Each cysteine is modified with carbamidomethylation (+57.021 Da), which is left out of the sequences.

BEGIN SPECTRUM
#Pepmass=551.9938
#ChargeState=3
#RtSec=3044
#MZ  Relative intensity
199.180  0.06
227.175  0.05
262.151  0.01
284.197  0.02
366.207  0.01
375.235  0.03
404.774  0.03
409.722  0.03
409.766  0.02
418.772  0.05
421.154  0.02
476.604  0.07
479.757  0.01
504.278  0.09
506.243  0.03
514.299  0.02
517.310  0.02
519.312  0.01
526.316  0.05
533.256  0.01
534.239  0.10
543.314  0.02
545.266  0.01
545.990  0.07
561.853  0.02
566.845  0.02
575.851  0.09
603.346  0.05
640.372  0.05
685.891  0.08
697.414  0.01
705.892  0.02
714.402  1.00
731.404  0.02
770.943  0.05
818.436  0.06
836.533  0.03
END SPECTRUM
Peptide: LLGPLRSVSQVEISR
Chance of being right: 99%
Modifications: none; Formula: C72H128N22O22; Cleavages seen: 9 of 14; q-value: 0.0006
Peak identities: [(199.18, "a2"), (227.18, "b2"), (262.15, "y2"), (284.20, "b3"), (366.21, "y6++"), (375.24, "y3"), (409.72, "y7++"), (409.77, "b8-H2O++"), (418.77, "b8++"), (476.60, "y13+++"), (504.28, "y4"), (514.30, "y14+++"), (517.31, "b10-H2O++"), (526.32, "b10++"), (545.99, "p-H2O+++"), (566.85, "b11-H2O++"), (575.85, "b11++"), (603.35, "y5"), (640.37, "b12++"), (685.89, "y12++"), (705.89, "y13-NH3++"), (714.40, "y13++"), (731.40, "y6"), (770.94, "y14++"), (818.44, "y7"), (836.53, "b8")]

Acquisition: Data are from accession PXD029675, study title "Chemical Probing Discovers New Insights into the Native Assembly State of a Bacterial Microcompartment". The sample was prepared from Salmonella enterica subsp. enterica serovar Typhimurium str. LT2. The sample: strain: LT2; treatment: DSSO cross-linker. Digested with trypsin. Acquisition details: instrument Orbitrap Fusion Lumos, fragmentation CID.